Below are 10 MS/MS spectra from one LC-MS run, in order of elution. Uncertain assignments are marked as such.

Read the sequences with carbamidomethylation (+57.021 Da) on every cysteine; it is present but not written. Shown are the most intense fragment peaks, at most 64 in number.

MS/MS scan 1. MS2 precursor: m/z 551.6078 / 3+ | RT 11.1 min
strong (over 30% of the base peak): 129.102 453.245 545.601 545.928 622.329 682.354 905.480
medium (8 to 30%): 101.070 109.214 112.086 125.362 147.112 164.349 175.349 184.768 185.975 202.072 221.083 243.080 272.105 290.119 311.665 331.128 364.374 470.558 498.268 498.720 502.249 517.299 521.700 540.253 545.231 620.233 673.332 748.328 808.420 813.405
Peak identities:
147.112 → y1+
622.329 → y6+
311.665 → y6++
905.480 → y9+
453.245 → y9++
620.233 → b5+
748.328 → b6+
129.102 → y1-H2O+
272.105 → b2-NH3+
545.601 → prec-H2O+++
545.928 → prec-NH3+++
First choice: CKDSQ(+0.98)KPSVPSHGPK [probable, 85%]
Taxon: Homo sapiens | Residues whose order the peaks leave open: C1-Q5, P7-V9, P10-P14

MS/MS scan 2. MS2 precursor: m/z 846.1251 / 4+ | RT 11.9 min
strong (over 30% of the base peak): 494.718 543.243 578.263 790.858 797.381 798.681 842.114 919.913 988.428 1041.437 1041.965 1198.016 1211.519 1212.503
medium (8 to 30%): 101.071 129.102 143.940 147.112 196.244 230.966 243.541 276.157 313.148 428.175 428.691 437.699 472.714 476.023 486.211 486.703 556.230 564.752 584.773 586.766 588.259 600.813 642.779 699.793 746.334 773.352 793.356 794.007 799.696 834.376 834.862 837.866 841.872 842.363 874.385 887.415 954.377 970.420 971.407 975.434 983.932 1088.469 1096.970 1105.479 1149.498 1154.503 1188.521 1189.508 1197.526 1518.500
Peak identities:
147.112 → y1+
276.157 → y2+
954.377 → y8+
1154.503 → y10+
1211.519 → y11+
790.858 → y15++
834.376 → y16++
919.913 → y18++
983.932 → y19++
1041.437 → y20++
1105.479 → y21++
1197.526 → y23++
798.681 → y23+++
588.259 → b6+
746.334 → b8+
874.385 → b9+
437.699 → b9++
988.428 → b10+
494.718 → b10++
543.243 → b11++
586.766 → b12++
129.102 → y1-H2O+
975.434 → y19-NH3++
1096.970 → y21-NH3++
1188.521 → y23-H2O++
428.691 → b9-H2O++
970.420 → b10-H2O+
971.407 → b10-NH3+
486.211 → b10-NH3++
699.793 → b14-NH3++
841.872 → prec-NH3++++
313.148 → internal-PSQ
428.175 → internal-PSQD
556.230 → internal-PSQDQ
101.071 → Imm-Q
First choice: GGQAHHGTQNPSQDQGNSPSGKGLSSQCSN(+0.98)TEK [uncertain, 50%]; or GGQAHHGTQNPSQDQGNSPSGKGLSSQ(+0.98)CSNTEK [uncertain, 45%]
Same sequence; the site is what is uncertain.
Taxon: Homo sapiens

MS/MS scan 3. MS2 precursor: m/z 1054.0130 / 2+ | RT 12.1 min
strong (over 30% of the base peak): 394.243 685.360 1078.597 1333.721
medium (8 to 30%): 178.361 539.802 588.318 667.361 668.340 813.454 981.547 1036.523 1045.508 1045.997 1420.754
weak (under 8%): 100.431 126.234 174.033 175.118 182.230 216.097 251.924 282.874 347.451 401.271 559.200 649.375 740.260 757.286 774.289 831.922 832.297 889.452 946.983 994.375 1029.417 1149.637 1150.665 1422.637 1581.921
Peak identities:
175.118 → y1+
588.318 → y5+
685.360 → y6+
813.454 → y7+
981.547 → y9+
1078.597 → y10+
539.802 → y10++
1149.637 → y11+
1333.721 → y13+
667.361 → y13++
1420.754 → y14+
831.922 → y16++
889.452 → y17++
216.097 → b2+
559.200 → b5+
774.289 → b7+
1029.417 → b10+
1422.637 → b14+
668.340 → y6-NH3+
1045.508 → prec-NH3++
394.243 → internal-PPAK
First choice: NTNN(+0.98)NQSPSAPPAKPPSTQR [favoured, 65%]; or NTN(+0.98)NNQSPSAPPAKPPSTQR [outside chance, 15%]; or NTNNN(+0.98)QSPSAPPAKPPSTQR [outside chance, 15%]
Same sequence; the site is what is uncertain.
Taxon: Homo sapiens

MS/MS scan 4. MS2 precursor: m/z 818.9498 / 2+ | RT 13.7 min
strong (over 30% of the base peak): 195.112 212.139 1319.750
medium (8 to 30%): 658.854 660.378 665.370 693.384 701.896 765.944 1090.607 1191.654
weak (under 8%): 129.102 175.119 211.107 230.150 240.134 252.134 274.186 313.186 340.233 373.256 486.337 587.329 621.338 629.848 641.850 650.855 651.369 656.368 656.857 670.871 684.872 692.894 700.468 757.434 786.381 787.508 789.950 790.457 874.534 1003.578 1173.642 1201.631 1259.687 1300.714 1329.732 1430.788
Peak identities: no assignments
First choice: no peptide assigned

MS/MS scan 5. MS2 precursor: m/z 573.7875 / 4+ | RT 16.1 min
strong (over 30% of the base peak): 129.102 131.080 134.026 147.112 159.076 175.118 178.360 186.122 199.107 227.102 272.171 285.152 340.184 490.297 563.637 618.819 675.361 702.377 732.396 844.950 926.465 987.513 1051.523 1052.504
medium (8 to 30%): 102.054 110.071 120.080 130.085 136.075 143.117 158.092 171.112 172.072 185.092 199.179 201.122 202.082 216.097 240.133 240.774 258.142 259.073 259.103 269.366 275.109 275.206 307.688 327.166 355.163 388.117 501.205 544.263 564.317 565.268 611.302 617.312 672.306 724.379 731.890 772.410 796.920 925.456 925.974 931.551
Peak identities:
147.112 → y1+
275.206 → y2+
490.297 → y4+
702.377 → y6+
1051.523 → y9+
618.819 → y11++
675.361 → y12++
844.950 → y15++
563.637 → y15+++
159.076 → b2+
129.102 → y1-H2O+
130.085 → y1-NH3+
131.080 → a2+
340.184 → internal-PEI
102.054 → Imm-E
110.071 → Imm-H
First choice: ASN(+0.98)GLCPEILGKPHDPDSQKK [probable, 90%]
Taxon: Homo sapiens | Residues whose order the peaks leave open: A1-S2, N3-C6, P7-I9, G11-K12, P13-D15, P16-D17, S18-Q19

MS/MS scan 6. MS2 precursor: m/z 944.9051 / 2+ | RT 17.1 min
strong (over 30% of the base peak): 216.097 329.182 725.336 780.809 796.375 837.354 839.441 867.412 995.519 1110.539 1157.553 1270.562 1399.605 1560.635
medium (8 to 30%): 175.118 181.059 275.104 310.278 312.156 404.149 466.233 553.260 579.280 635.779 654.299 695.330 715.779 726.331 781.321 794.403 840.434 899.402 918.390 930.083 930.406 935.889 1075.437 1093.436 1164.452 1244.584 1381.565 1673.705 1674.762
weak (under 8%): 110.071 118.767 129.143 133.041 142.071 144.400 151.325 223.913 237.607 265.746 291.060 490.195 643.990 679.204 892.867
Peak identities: no assignments
First choice: unassigned

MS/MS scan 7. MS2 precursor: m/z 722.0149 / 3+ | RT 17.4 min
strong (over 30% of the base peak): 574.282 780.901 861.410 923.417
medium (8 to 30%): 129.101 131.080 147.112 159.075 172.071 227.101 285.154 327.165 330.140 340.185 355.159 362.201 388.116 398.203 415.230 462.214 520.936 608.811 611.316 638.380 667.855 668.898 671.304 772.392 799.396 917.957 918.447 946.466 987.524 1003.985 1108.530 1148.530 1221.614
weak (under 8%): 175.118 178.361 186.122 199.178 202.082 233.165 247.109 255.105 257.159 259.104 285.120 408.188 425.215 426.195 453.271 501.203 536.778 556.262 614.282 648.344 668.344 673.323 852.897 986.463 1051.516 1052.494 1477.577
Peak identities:
147.112 → y1+
362.201 → y3+
574.282 → y5+
923.417 → y8+
462.214 → y8++
1051.516 → y9+
1108.530 → y10+
1221.614 → y11+
611.316 → y11++
667.855 → y12++
780.901 → y14++
159.075 → b2+
129.101 → y1-H2O+
257.159 → y2-H2O+
556.262 → y5-H2O+
671.304 → y6-H2O+
772.392 → y14-NH3++
426.195 → b5-H2O+
131.080 → a2+
186.122 → internal-GK
227.101 → internal-PE
340.185 → internal-PEI
453.271 → internal-PEIL
638.380 → internal-PEILGK
First choice: ASN(+0.98)GLCPEILGKPHDPDSQK [favoured, 75%]; or ASNGLCPEILGKPHDPDSQK via the M+1 peak [outside chance, 15%]
Deamidation and a 13C precursor both add about 1 Da.
Taxon: Homo sapiens

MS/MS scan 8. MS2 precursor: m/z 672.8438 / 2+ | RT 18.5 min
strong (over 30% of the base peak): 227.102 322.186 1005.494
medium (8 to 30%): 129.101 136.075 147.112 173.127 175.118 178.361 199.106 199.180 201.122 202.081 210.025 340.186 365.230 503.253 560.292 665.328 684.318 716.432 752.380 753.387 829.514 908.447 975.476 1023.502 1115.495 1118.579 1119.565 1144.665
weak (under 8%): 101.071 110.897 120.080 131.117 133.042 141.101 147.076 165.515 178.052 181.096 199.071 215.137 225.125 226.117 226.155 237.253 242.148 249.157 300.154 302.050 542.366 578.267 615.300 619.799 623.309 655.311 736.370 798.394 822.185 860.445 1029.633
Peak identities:
175.118 → y1+
322.186 → y2+
665.328 → y5+
908.447 → y7+
1005.494 → y8+
503.253 → y8++
1118.579 → y9+
227.102 → b2+
340.186 → b3+
1023.502 → b9+
199.106 → a2+
226.155 → internal-PK
684.318 → internal-PKDDLD
120.080 → Imm-F
First choice: PEIPKDDLDFR [secure, 99%]
Taxon: Homo sapiens | Peptide ends: one end was not made by the enzyme | Residues whose order the peaks leave open: P1-E2, K5-D6, D7-D9

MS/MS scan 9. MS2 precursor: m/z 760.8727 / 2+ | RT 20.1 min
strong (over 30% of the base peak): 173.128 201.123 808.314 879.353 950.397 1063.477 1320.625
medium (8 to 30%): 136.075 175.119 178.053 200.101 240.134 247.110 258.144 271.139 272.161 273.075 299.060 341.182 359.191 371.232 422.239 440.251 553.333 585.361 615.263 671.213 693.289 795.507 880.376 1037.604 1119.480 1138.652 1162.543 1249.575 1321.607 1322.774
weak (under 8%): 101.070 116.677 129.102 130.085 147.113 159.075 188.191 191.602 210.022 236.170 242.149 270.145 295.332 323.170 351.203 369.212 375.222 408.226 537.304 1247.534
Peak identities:
175.119 → y1+
693.289 → y5+
808.314 → y6+
879.353 → y7+
950.397 → y8+
1063.477 → y9+
1162.543 → y10+
1249.575 → y11+
1320.625 → y12+
201.123 → b2+
272.161 → b3+
359.191 → b4+
341.182 → b4-H2O+
440.251 → b5-H2O+
553.333 → b6-H2O+
173.128 → a2+
159.075 → internal-AS
240.134 → internal-VAS-H2O
258.144 → internal-VAS
101.070 → Imm-Q
First choice: TVASVLAADTQQ(+0.98)CR [uncertain, 50%]; or TVASVLAADTQ(+0.98)QCR [uncertain, 45%]
Same sequence; the site is what is uncertain.
Taxon: Homo sapiens

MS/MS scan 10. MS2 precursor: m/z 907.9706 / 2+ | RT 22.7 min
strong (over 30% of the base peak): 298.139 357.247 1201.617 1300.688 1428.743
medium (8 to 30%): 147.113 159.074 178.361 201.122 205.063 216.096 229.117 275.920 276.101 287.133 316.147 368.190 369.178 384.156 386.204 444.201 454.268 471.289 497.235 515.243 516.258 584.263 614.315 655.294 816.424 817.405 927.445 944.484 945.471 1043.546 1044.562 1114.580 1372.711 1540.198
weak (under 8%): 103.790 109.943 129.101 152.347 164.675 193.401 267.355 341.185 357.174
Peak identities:
147.113 → y1+
357.247 → y3+
816.424 → y7+
944.484 → y8+
1043.546 → y9+
1114.580 → y10+
1201.617 → y11+
1300.688 → y12+
1428.743 → y14+
229.117 → b2+
316.147 → b3+
444.201 → b5+
515.243 → b6+
614.315 → b7+
129.101 → y1-H2O+
927.445 → y8-NH3+
298.139 → b3-H2O+
369.178 → b4-H2O+
497.235 → b6-H2O+
201.122 → a2+
159.074 → internal-SA
216.096 → internal-SAG
287.133 → internal-SAGA
386.204 → internal-SAVQ
First choice: DLSAGAVSAVQCIAN(+0.98)PIK [uncertain, 50%]; or DLSAGAVSAVQ(+0.98)CIANPIK [outside chance, 5%]
Same sequence; the site is what is uncertain.

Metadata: Sample from Homo sapiens. Recorded for this sample: material: sperm; extract: acid-extracted protamines, gel bands of protamine 1 and 2. Protease for the digest: trypsin. Instrument used: Orbitrap Fusion Lumos.